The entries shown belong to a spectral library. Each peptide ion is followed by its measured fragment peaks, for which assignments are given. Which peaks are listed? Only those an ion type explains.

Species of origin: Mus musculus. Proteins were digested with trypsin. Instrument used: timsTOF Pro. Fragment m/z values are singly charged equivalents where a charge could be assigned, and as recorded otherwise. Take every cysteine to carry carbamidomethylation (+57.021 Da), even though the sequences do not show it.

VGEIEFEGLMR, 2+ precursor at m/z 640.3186
881.42 (999) (y7)
752.38 (626) (y6)
1180.57 (333) (y10)
476.26 (245) (y4)
605.31 (230) (y5)
286.14 (65) (b3)
447.22 (32) (FEGL internal)
Confidence: 0.99